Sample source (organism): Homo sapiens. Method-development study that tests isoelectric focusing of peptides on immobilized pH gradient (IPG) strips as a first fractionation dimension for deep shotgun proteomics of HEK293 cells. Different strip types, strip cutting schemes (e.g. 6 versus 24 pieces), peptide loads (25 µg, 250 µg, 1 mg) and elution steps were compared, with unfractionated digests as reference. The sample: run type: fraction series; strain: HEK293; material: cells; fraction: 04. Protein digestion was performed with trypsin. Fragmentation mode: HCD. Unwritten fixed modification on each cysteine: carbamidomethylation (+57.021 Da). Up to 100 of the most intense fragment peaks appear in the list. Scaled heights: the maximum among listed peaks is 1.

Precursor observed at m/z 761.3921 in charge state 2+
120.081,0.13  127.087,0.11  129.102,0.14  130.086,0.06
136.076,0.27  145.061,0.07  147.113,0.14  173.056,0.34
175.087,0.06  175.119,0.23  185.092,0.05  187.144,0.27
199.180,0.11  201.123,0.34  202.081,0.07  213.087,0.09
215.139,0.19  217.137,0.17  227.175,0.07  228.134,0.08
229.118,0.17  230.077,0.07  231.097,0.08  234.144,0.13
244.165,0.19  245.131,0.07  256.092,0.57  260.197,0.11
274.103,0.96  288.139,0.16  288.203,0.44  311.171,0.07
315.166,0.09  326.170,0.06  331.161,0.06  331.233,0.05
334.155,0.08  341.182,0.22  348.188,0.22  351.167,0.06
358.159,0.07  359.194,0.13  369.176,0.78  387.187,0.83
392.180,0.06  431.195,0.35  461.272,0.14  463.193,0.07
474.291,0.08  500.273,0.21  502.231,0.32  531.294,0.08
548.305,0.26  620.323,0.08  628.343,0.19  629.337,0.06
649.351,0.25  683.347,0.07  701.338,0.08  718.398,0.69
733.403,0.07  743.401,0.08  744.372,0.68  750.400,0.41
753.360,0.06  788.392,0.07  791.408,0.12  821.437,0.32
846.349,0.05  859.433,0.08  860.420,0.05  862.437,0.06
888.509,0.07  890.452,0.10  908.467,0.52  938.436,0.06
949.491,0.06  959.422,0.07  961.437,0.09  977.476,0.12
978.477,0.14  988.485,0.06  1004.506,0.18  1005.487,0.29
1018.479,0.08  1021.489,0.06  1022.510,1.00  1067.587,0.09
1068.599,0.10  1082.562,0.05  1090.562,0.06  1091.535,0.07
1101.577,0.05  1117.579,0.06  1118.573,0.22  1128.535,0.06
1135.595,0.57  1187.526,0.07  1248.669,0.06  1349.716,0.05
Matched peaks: 129.102: y1-H2O, 130.086: y1-NH3, 145.061: a1, 147.113: y1, 173.056: b1, 187.144: int TL-CO, 199.180: int LL-CO, 201.123: int SL, 202.081: int NS, 215.139: int TL, 227.175: int LL, 228.134: int LN, 234.144: y2, 256.092: b2-H2O, 274.103: b2, 315.166: int LNS, 331.161: y3-NH3, 348.188: y3, 359.194: a3, 369.176: b3-H2O, 387.187: b3, 461.272: y4, 500.273: b4, 548.305: y5, 649.351: y6, 750.400: y7, 821.437: y8, 890.452: y9-H2O, 908.467: y9, 1004.506: y10-H2O, 1005.487: y10-NH3, 1022.510: y10, 1117.579: y11-H2O, 1118.573: y11-NH3, 1135.595: y11, 1248.669: y12, 1349.716: y13
Potential peptides: {"(carb)-ETLLNSATTSLNSK": "firm, 99%"}
Calculated mass: 1520.7682 Da
Error: +0.9 ppm
Observed mass: 1520.770 Da